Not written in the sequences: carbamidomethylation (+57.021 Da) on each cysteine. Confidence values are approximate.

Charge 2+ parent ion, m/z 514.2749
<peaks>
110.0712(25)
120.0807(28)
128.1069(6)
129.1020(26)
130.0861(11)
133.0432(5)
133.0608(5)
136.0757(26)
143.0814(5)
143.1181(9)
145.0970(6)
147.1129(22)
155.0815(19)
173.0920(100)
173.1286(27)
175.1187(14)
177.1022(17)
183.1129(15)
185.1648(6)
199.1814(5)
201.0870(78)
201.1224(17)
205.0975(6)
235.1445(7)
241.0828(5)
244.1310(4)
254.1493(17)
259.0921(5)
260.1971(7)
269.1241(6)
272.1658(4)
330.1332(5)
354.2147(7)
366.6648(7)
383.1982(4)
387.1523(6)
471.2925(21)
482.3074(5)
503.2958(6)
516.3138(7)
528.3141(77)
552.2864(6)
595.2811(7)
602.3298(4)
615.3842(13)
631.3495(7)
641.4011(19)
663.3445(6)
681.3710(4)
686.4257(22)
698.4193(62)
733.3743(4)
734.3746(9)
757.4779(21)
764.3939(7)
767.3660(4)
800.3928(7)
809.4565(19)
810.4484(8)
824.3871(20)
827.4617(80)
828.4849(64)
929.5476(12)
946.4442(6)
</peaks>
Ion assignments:
y1 +K 147.11
y2 +I 260.20
y4 +PN 471.29
y5 +G 528.31
y6 +L 641.40
y7 +G 698.42
y8 +E 827.46
b2 +AE 201.09
b3 +E 330.13
b4 +G 387.15
y1-18 129.10
y1-17 130.09
y8-18 809.46
a2 173.09
internal-GP 155.08
internal-EE-18 241.08
internal-EE 259.09
internal-GPN 269.12
Interpretation: AEEGLGPNIK (high, 99%)
Mods: none
Molecular formula: C44H74N12O16
Theoretical neutral mass: 1026.5346 Da
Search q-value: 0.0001
Measured neutral mass: 1026.535 Da
Order not fixed by the main ion series: A1-E2, P7-N8

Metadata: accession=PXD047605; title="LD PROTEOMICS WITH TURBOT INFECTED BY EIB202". Organism of origin: Scophthalmus maximus. Recorded for this sample: material: liver lipid droplets; time: 48 hours post-injection; treatment: PBS injection (control). Proteolysis: trypsin. Spectra were acquired by HCD fragmentation; the instrument was Q Exactive HF.